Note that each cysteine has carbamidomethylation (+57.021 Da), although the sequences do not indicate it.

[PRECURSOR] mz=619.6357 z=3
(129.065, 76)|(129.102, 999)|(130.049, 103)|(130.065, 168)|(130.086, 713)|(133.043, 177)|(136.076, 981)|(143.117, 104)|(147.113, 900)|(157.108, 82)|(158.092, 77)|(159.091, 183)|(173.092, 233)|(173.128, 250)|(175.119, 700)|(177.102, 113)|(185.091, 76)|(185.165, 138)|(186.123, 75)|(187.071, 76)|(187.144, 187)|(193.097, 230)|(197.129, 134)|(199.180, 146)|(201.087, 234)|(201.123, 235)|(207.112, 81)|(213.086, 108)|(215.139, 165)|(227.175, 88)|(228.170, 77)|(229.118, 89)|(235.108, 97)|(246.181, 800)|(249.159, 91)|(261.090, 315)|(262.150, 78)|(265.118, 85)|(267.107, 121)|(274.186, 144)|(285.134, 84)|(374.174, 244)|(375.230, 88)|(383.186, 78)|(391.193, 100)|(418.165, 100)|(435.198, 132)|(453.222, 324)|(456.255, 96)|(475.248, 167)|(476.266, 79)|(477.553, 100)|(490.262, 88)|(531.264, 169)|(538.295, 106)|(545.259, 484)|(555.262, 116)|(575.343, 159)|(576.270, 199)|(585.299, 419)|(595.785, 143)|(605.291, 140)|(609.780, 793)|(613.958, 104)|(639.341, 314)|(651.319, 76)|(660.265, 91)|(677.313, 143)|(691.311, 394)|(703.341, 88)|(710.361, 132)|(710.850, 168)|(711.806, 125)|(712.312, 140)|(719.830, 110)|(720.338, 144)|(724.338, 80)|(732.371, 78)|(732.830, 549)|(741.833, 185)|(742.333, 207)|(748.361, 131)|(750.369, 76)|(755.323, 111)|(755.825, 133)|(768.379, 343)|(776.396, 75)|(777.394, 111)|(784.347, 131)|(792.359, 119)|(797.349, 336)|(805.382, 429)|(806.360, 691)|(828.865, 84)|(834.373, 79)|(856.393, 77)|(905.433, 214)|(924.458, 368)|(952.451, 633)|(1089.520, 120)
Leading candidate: RELGEYGFHEYTEVK, very strong
Mods: none
Elemental formula: C84H121N21O27
Cleavages seen: 11 of 14
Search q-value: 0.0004
From protein: Aldehyde dehydrogenase 1A1 (ALDH1A1, P00352)
Residues: 476-490
Taxon: Homo sapiens
Order not shown by the fragments: R1-G4
Peak identities:
- 129.102: y1-H2O
- 130.086: y1-NH3
- 136.076: Imm-Y
- 147.113: y1
- 187.071: internal GE
- 201.123: internal EV-CO
- 228.170: y2-H2O
- 229.118: internal EV
- 246.181: y2
- 265.118: internal YT
- 267.107: internal HE
- 285.134: internal FH
- 453.222: y7++
- 456.255: b4
- 476.266: y4
- 545.259: b9++
- 555.262: y9++
- 585.299: b5
- 609.780: b10++
- 613.958: precursor-NH3+++
- 639.341: y5
- 691.311: b11++
- 732.830: b12-H2O++
- 741.833: b12++
- 742.333: b12++ 13C
- 748.361: b6
- 750.369: y6-H2O
- 768.379: y6
- 777.394: a7
- 797.349: b13-H2O++
- 805.382: b7
- 806.360: b13++
- 905.433: y7
- 924.458: a8
- 952.451: b8
- 1089.520: b9

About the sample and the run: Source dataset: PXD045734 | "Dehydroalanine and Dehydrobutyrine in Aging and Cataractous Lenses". Organism(s): Homo sapiens. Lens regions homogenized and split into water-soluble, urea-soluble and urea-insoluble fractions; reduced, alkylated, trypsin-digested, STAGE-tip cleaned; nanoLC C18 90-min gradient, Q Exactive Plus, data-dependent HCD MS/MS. Sample details: material: lens fiber cells; extract: urea-insoluble fraction; lens region: outer nucleus. The enzyme used for digestion was trypsin. Ions fragmented via HCD.